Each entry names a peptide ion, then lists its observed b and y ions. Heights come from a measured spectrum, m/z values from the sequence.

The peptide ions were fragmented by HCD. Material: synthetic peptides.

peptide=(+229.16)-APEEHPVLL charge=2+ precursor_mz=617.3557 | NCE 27
245.186 | 60 [y2+]; 301.207 | 40 [b1+]; 397.206 | 350 [b5++]; 441.307 | 290 [y4+]
445.732 | 180 [b6++]; 495.266 | 999 [b7++]; 527.303 | 60 [b3+]; 551.808 | 849 [b8++]
578.366 | 20 [y5+]; 656.345 | 120 [b4+]; 707.409 | 20 [y6+]; 793.404 | 420 [b5+]
933.504 | 10 [y8+]

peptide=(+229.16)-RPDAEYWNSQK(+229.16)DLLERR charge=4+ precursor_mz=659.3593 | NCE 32
166.114 | 140 [y2++]; 175.119 | 789 [y1+]; 193.639 | 40 [b1++]; 299.679 | 999 [b3++]
331.220 | 120 [y2+]; 335.198 | 40 [b4++]; 343.719 | 340 [y5++]; 386.271 | 70 [b1+]
399.719 | 190 [b5++]; 401.233 | 20 [y6++]; 460.263 | 20 [y3+]; 481.251 | 90 [b6++]
558.648 | 20 [y11+++]; 574.290 | 50 [b7++]; 579.861 | 40 [y7++]; 598.351 | 100 [b3+]
611.993 | 40 [b11+++]; 613.002 | 100 [y12+++]; 631.312 | 120 [b8++]; 643.891 | 20 [y8++]
650.335 | 460 [b12+++]; 669.388 | 50 [b4+]; 674.828 | 40 [b9++]; 679.695 | 90 [y14+++]
686.431 | 130 [y5+]; 687.407 | 100 [y9++]; 688.030 | 100 [b13+++]; 725.725 | 90 [b14+++]
744.428 | 80 [y10++]; 750.389 | 80 [y16+++]; 768.739 | 150 [b15+++]; 798.431 | 50 [b5+]
801.458 | 50 [y6+]; 820.773 | 519 [b16+++]; 837.468 | 70 [y11++]; 917.486 | 20 [b11++]
919.000 | 70 [y12++]; 961.494 | 40 [b6+]; 975.000 | 150 [b12++]; 983.521 | 20 [y13++]
1019.039 | 170 [y14++]; 1152.605 | 70 [b15++]

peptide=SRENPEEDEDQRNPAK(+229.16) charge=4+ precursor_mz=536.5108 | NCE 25
244.117 | 10 [b4++]; 244.140 | 10 [b2+]; 272.686 | 140 [y3++]; 292.643 | 80 [b5++]
357.164 | 180 [b6++]; 373.183 | 20 [b3+]; 376.276 | 260 [y1+]; 407.758 | 50 [y5++]
421.686 | 120 [b7++]; 447.313 | 80 [y2+]; 471.788 | 240 [y6++]; 479.199 | 40 [b8++]
487.226 | 739 [b4+]; 529.301 | 300 [y7++]; 543.720 | 20 [b9++]; 544.366 | 70 [y3+]
552.939 | 130 [y12+++]; 593.823 | 240 [y8++]; 651.336 | 609 [y9++]; 658.409 | 20 [y4+]
713.321 | 190 [b6+]; 715.857 | 999 [y10++]; 743.314 | 20 [b12++]; 780.379 | 40 [y11++]
800.335 | 290 [b13++]; 842.364 | 70 [b7+]; 957.391 | 50 [b8+]

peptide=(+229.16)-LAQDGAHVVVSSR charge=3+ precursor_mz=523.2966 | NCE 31
175.119 | 70 [y1+]; 262.151 | 20 [y2+]; 343.254 | 40 [b1+]; 349.183 | 80 [y3+]
392.227 | 410 [y7++]; 414.291 | 50 [b2+]; 427.746 | 10 [y8++]; 448.251 | 350 [y4+]
456.257 | 350 [y9++]; 461.751 | 999 [b7++]; 511.285 | 300 [b8++]; 513.770 | 20 [y10++]
542.350 | 40 [b3+]; 547.320 | 929 [y5+]; 560.819 | 160 [b9++]; 610.353 | 60 [b10++]
613.318 | 40 [y12++]; 646.388 | 659 [y6+]; 653.869 | 10 [b11++]; 657.377 | 320 [b4+]
714.398 | 180 [b5+]; 783.447 | 110 [y7+]; 785.435 | 709 [b6+]; 922.494 | 30 [b7+]

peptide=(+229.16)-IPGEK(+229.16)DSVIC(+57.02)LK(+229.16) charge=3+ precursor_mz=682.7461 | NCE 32
343.254 | 571 [b1+]; 376.276 | 95 [y1+]; 549.832 | 285 [b6++]; 593.348 | 48 [b7++]
642.882 | 95 [b8++]; 649.390 | 143 [y3+]; 699.424 | 95 [b9++]; 710.934 | 48 [y8++]
762.474 | 95 [y4+]; 779.439 | 48 [b10++]; 852.492 | 999 [y11++]; 948.575 | 143 [y6+]

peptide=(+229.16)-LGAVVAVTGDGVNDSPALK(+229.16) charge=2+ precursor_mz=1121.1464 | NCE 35
343.254 | 260 [b1+]; 376.276 | 709 [y1+]; 400.276 | 220 [b2+]; 471.313 | 829 [b3+]
489.360 | 270 [y2+]; 560.397 | 40 [y3+]; 570.381 | 999 [b4+]; 657.450 | 809 [y4+]
669.450 | 849 [b5+]; 740.487 | 979 [b6+]; 744.482 | 959 [y5+]; 839.555 | 609 [b7+]
859.509 | 120 [y6+]; 940.603 | 250 [b8+]; 973.552 | 210 [y7+]; 997.624 | 40 [b9+]
1072.620 | 30 [y8+]; 1129.641 | 430 [y9+]; 1169.673 | 120 [b11+]; 1244.668 | 70 [y10+]
1268.741 | 110 [b12+]; 1301.690 | 200 [y11+]; 1382.784 | 30 [b13+]; 1402.738 | 310 [y12+]
1497.811 | 250 [b14+]; 1501.806 | 150 [y13+]; 1572.843 | 220 [y14+]; 1584.843 | 80 [b15+]
1671.911 | 130 [y15+]; 1752.933 | 40 [b17+]; 1770.980 | 40 [y16+]; 1866.017 | 30 [b18+]
1899.038 | 40 [y18+]

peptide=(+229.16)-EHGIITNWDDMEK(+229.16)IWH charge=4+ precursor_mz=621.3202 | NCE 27
156.077 | 581 [y1+]; 248.639 | 116 [b2++]; 277.150 | 395 [b3++]; 333.692 | 999 [b4++]
342.156 | 302 [y2+]; 359.213 | 23 [b1+]; 390.234 | 558 [b5++]; 406.753 | 23 [y4++]
440.758 | 186 [b6++]; 455.240 | 46 [y3+]; 471.274 | 23 [y5++]; 496.272 | 186 [b2+]
497.780 | 256 [b7++]; 534.924 | 46 [y10+++]; 536.794 | 163 [y6++]; 553.293 | 511 [b3+]
568.607 | 46 [y11+++]; 590.819 | 116 [b8++]; 594.308 | 186 [y7++]; 606.301 | 70 [y12+++]
648.333 | 93 [b9++]; 651.821 | 395 [y8++]; 666.377 | 674 [b4+]; 676.680 | 209 [b13+++]
705.846 | 93 [b10++]; 708.689 | 70 [y15+++]; 714.375 | 93 [b14+++]; 744.861 | 511 [y9++]
776.401 | 46 [b15+++]; 779.461 | 186 [b5+]; 801.882 | 558 [y10++]; 812.498 | 46 [y4+]
835.888 | 23 [b12++]; 852.406 | 929 [y11++]; 880.509 | 46 [b6+]; 908.948 | 349 [y12++]
941.541 | 23 [y5+]; 965.490 | 23 [y13++]; 994.552 | 46 [b7+]

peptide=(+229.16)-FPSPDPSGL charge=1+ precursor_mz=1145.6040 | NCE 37
132.102 | 10 [y1+]; 189.123 | 20 [y2+]; 276.155 | 70 [y3+]; 373.208 | 659 [y4+]
377.239 | 999 [b1+]; 474.291 | 120 [b2+]; 488.235 | 70 [y5+]; 561.323 | 230 [b3+]
585.288 | 170 [y6+]; 672.320 | 50 [y7+]; 769.373 | 60 [y8+]; 773.403 | 350 [b5+]

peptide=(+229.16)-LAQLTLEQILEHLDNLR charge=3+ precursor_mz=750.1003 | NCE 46
175.119 | 250 [y1+]; 288.203 | 60 [y2+]; 343.254 | 280 [b1+]; 384.212 | 50 [y6++]
402.246 | 420 [y3+]; 414.291 | 440 [b2+]; 517.273 | 140 [y4+]; 542.350 | 999 [b3+]
630.357 | 180 [y5+]; 655.434 | 470 [b4+]; 756.482 | 490 [b5+]; 767.416 | 210 [y6+]
869.566 | 130 [b6+]; 896.458 | 100 [y7+]; 998.608 | 160 [b7+]; 1009.543 | 130 [y8+]
1122.627 | 40 [y9+]; 1126.667 | 60 [b8+]; 1250.685 | 20 [y10+]; 1379.728 | 10 [y11+]

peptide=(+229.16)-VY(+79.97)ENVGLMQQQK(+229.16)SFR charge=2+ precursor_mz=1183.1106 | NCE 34
175.119 | 549 [y1+]; 322.187 | 330 [y2+]; 329.239 | 999 [b1+]; 409.219 | 539 [y3+]
572.268 | 430 [b2+]; 641.350 | 40 [y8++]; 701.311 | 599 [b3+]; 726.403 | 100 [y10++]
766.477 | 400 [y4+]; 775.937 | 120 [y11++]; 815.354 | 919 [b4+]; 832.959 | 200 [y12++]
894.536 | 380 [y5+]; 897.480 | 100 [y13++]; 914.422 | 789 [b5+]; 971.444 | 250 [b6+]
979.005 | 170 [b12++]; 1018.995 | 260 [y14++]; 1022.594 | 370 [y6+]; 1084.528 | 420 [b7+]
1096.055 | 220 [b14++]; 1150.653 | 410 [y7+]; 1215.568 | 210 [b8+]; 1281.693 | 290 [y8+]
1343.627 | 130 [b9+]; 1394.778 | 70 [y9+]; 1451.799 | 410 [y10+]; 1550.867 | 150 [y11+]
1664.910 | 120 [y12+]

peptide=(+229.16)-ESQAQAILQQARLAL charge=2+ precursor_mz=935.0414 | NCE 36
359.213 | 999 [b1+]; 446.245 | 400 [b2+]; 472.324 | 150 [y4+]; 574.303 | 589 [b3+]
645.341 | 569 [b4+]; 773.399 | 549 [b5+]; 777.433 | 509 [b12++]; 799.478 | 190 [y7+]
833.976 | 210 [b13++]; 844.436 | 819 [b6+]; 869.494 | 280 [b14++]; 912.562 | 599 [y8+]
957.520 | 689 [b7+]; 1025.647 | 290 [y9+]; 1070.604 | 410 [b8+]; 1096.684 | 370 [y10+]
1198.663 | 200 [b9+]; 1224.742 | 240 [y11+]; 1295.779 | 390 [y12+]; 1510.870 | 390 [y14+]

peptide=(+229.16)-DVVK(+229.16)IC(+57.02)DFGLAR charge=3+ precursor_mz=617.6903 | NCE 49
175.119 | 759 [y1+]; 246.156 | 90 [y2+]; 345.197 | 999 [b1+]; 359.240 | 30 [y3+]
416.262 | 380 [y4+]; 444.266 | 480 [b2+]; 450.800 | 320 [b4++]; 507.342 | 60 [b5++]
543.334 | 310 [b3+]; 563.330 | 659 [y5+]; 587.357 | 50 [b6++]; 644.870 | 240 [b7++]
678.357 | 30 [y6+]; 704.403 | 40 [y10++]; 746.915 | 20 [b9++]; 838.388 | 50 [y7+]
951.472 | 40 [y8+]